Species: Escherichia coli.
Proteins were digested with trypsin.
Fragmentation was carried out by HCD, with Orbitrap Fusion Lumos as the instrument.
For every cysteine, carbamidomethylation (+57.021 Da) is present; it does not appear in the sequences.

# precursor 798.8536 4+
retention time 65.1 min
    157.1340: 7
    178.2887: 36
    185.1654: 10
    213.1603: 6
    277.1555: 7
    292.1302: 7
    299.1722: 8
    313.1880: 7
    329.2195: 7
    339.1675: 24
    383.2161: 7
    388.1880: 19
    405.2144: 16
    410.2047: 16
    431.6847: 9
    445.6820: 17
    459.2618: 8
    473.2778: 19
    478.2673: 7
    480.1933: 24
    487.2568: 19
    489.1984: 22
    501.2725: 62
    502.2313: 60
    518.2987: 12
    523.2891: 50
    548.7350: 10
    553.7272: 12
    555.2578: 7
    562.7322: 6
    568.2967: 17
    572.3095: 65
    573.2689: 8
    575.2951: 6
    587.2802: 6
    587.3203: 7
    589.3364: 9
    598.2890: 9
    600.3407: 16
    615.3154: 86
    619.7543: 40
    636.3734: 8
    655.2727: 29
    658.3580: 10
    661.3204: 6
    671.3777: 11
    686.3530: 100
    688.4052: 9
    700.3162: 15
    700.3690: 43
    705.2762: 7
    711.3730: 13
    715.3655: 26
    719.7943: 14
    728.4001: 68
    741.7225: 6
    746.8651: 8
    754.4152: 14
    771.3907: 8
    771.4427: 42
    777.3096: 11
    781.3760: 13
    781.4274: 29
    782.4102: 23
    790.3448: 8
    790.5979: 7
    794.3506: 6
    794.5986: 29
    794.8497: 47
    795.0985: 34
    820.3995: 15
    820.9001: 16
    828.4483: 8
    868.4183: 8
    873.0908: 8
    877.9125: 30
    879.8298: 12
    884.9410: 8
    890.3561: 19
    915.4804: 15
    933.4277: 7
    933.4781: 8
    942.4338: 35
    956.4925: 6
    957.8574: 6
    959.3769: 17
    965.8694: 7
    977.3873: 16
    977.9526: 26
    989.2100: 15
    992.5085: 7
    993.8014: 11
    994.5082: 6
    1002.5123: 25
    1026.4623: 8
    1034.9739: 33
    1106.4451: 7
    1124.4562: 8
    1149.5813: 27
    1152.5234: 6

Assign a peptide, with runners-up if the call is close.
(pyro)-QFHHGDGQSFNAEDFDDIFSSIFGQHAR 0.99

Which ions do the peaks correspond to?
y(3) at 383.22 | internal SIFG at 405.21 | b(8)^2+ at 445.68 | b(13)^3+ at 480.19 | b(9)^2+ at 489.20 | b(10)-18^2+ at 553.73 | b(10)^2+ at 562.73 | y(5) at 568.30 | y(10)^2+ at 575.30 | b(11)^2+ at 619.75 | b(12)^2+ at 655.27 | b(6) at 705.28 | y(6) at 715.37 | b(13)^2+ at 719.79 | y(13)^2+ at 746.87 | b(14)^2+ at 777.31 | precursor-18^4+ at 794.35 | precursor-17^4+ at 794.60 | precursor-17^4+ iso1 at 794.85 | precursor-17^4+ iso2 at 795.10 | y(14)^2+ at 820.40 | y(14)^2+ iso1 at 820.90 | y(7) at 828.45 | y(15)^2+ at 877.91 | b(8) at 890.36 | y(8) at 915.48 | y(16)-18^2+ at 933.43 | y(16)^2+ at 942.43 | b(9)-18 at 959.38 | b(17)^2+ at 965.87 | b(9) at 977.39 | y(17)^2+ at 977.95 | y(9) at 1002.51 | y(18)-17^2+ at 1026.46 | y(18)^2+ at 1034.97 | b(10)-18 at 1106.45 | b(10) at 1124.46 | y(10) at 1149.58

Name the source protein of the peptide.
Curved DNA-binding protein (cbpA, P36659), residues 80 to 107.